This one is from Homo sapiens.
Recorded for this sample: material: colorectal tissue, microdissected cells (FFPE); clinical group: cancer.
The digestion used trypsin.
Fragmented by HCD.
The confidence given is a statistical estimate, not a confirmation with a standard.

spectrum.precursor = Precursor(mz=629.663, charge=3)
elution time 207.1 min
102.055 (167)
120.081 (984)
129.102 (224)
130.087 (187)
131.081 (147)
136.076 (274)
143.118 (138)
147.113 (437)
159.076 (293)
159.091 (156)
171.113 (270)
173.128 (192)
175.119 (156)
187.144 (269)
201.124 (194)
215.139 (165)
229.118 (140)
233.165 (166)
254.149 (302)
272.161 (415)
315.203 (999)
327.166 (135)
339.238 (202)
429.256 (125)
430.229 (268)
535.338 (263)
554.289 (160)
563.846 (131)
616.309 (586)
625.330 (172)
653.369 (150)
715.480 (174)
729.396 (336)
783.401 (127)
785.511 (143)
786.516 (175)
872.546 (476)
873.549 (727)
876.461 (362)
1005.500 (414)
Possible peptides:
1. ASPTQLNAVEFLWDPAK	99%
Mods: none
Elemental formula: C87H131N21O26
Matched intensity: 59%
Bonds covered: 9 of 16
From protein: Transcription factor CP2-like protein 1 (TFCP2L1, Q9NZI6)
Protein positions: 145-161
Order not shown by the fragments: A1-S2, P3-A8, P15-A16
Fragment matches: y1 +K (147.113) | y3 +PA (315.203) | y4 +D (430.229) | y5 +W (616.309) | y6 +L (729.396) | y7 +F (876.461) | y8 +E (1005.500) | b2 +AS (159.076) | b8 (783.401) | y1-H2O (129.102) | y1-NH3 (130.087) | y2-NH3 (201.124) | a2 (131.081) | internal AV-CO (143.118) | internal AV (171.113) | internal VE (229.118) | internal PTQ (327.166) | internal PTQLNA (625.330) | imm. E (102.055) | imm. F (120.081) | imm. W (159.091)